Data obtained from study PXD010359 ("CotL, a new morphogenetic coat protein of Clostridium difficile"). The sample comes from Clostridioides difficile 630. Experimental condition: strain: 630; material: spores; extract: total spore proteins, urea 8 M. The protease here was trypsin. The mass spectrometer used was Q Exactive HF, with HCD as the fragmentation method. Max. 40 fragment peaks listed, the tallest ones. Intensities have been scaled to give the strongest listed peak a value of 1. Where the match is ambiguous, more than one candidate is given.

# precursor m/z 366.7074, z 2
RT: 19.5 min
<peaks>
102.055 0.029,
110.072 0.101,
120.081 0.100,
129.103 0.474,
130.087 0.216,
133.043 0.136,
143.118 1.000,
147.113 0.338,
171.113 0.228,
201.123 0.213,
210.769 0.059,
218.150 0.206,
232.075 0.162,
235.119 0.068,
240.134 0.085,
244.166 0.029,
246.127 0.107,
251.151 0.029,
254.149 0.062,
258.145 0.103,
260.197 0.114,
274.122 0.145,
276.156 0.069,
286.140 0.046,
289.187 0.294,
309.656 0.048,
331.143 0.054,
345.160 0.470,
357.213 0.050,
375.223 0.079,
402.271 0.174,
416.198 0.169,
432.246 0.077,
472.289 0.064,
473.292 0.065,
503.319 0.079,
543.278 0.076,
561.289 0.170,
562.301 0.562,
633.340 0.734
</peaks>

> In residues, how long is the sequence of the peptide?
Number of residues: 7.

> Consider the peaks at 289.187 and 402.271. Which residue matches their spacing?
The gap comes to 113.084. The residue that fits is leucine or isoleucine (L/I), residue mass 113.084.

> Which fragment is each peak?
147.113 y1 +K | 218.150 y2 +A | 289.187 y3 +A | 402.271 y4 +L | 562.301 y5 +C[Carbamidomethyl] | 633.340 y6 +A | 171.113 b2 +VA | 331.143 b3 +C[Carbamidomethyl] | 129.103 y1-H2O | 130.087 y1-NH3 | 201.123 y2-NH3 | 143.118 a2 | 232.075 internal AC[Carbamidomethyl] | 246.127 internal C[Carbamidomethyl]L-CO | 274.122 internal C[Carbamidomethyl]L | 345.160 internal AC[Carbamidomethyl]L | 416.198 internal AC[Carbamidomethyl]LA | 133.043 immonium C(cam)

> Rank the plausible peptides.
1. VAC[Carbamidomethyl]LAAK, very high, 99%